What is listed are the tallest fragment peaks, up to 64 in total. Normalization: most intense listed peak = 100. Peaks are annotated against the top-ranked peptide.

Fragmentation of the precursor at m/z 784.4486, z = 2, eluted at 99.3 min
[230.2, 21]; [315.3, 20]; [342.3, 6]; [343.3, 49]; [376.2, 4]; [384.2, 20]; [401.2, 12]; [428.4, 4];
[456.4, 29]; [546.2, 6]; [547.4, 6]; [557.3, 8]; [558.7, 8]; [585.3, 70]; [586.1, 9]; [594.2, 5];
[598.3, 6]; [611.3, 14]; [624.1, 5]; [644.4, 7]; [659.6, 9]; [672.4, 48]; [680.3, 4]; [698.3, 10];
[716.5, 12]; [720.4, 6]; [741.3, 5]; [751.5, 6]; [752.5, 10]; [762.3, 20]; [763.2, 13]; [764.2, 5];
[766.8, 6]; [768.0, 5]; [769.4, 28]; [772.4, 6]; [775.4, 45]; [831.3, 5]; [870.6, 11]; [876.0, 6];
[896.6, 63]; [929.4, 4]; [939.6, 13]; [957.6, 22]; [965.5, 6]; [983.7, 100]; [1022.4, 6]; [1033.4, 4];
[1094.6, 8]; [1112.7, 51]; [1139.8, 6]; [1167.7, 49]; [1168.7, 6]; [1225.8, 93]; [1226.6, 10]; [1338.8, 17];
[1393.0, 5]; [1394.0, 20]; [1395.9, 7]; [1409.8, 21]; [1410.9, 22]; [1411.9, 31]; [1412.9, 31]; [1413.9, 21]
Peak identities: 315.3 = a(1), 343.3 = b(1), 384.2 = y(3)-NH3, 401.2 = y(3), 428.4 = a(2), 456.4 = b(2), 585.3 = b(3), 611.3 = y(5), 644.4 = a(4), 672.4 = b(4), 680.3 = y(6)-H2O, 698.3 = y(6), 751.5 = b(5)-H2O, 752.5 = b(5)-NH3, 769.4 = b(5), 775.4 = precursor-H2O^2, 870.6 = b(6), 896.6 = y(8), 939.6 = b(7)-H2O, 957.6 = b(7), 965.5 = y(9)-H2O, 983.7 = y(9), 1094.6 = y(10)-H2O, 1112.7 = y(10), 1139.8 = a(9), 1167.7 = b(9), 1168.7 = b(9) isotope, 1225.8 = y(11), 1226.6 = y(11) isotope, 1394.0 = b(11)
Potential peptides:
1. [TMT6plex]-ILESPTSPLPER, probability 0.99
Modified residues: a TMT 6/10/11-plex tag on the N-terminus | Formula: C67[13C]4H119N16[15N]O22 | Theoretical neutral mass: 1566.8820 Da | Precursor mass error: +0.4 ppm | Intensity explained: 70% | Order not shown by the fragments: P8-L9, P10-E11

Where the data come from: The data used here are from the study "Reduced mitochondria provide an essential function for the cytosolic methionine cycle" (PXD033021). The sample was prepared from Paratrimastix pyriformis. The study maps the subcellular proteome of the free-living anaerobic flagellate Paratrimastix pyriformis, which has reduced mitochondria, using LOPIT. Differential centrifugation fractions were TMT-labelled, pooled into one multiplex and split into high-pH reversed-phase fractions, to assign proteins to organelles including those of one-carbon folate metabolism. Experimental condition: material: cells; tmt channels: differential centrifugation subcellular fractions (LOPIT). The enzyme used for digestion was trypsin. The peptide ions were fragmented by CID; the mass spectrometer was Orbitrap Fusion. Expect fragment mass errors of up to 0.5 m/z.